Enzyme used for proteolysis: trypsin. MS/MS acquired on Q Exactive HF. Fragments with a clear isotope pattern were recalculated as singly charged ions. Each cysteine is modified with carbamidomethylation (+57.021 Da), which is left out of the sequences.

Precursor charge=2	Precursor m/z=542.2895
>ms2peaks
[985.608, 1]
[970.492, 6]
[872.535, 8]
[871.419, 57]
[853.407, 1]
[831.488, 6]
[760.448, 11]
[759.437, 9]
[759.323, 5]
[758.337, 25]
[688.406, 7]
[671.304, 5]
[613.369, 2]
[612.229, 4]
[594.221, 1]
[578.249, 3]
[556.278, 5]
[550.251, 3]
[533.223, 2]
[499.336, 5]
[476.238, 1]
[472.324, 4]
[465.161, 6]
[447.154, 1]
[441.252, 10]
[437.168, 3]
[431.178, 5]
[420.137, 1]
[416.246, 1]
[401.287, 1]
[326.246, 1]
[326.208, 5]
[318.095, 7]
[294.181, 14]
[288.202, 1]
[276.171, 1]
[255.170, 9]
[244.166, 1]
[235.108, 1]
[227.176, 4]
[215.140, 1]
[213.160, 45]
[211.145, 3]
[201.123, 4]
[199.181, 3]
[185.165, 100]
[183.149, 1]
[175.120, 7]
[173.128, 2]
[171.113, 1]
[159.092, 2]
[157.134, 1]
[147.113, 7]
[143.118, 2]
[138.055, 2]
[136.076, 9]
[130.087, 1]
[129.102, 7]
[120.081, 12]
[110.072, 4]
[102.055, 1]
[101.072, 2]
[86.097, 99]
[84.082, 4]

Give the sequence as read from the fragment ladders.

The precursor at m/z 542.2895, charge 2+, has a neutral mass of 1082.564 Da.

y ladder from the C-terminus, baseline water + proton = 19.018:
y1 147.113: +128.095 = K
y2 294.181: +147.068 = F
y3 441.252: +147.071 = F
y4 556.278: +115.026 = D
y5 671.304: +115.026 = D
y6 758.337: +87.033 = S
y7 871.419: +113.082 = L/I
y8 970.492: +99.073 = V
Gap from the last y ion to MH+: 113.08 = L/I

b series, N-terminal residue first, counted from a proton (1.007):
b2 213.160: +212.153 = a gap that could be L/I + V
b3 326.246: +113.086 = L/I

LVISDDFFK is the matched peptide, and its calculated mass is 1082.565 Da. The ladders do not distinguish L from I.

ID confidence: firm
Identified fragments: imm. K-NH3 at 84.082, imm. L/I at 86.097, imm. F at 120.081, y1-H2O at 129.102, y1-NH3 at 130.087, y1 at 147.113, IS-CO internal at 173.128, a2 at 185.165, IS internal at 201.123, b2 at 213.160, y2-H2O at 276.171, y2 at 294.181, SDD internal at 318.095, b3 at 326.246, ISDD internal at 431.178, y3 at 441.252, SDDF internal at 465.161, y4 at 556.278, y5 at 671.304, y6 at 758.337, y7-H2O at 853.407, y7 at 871.419, y8 at 970.492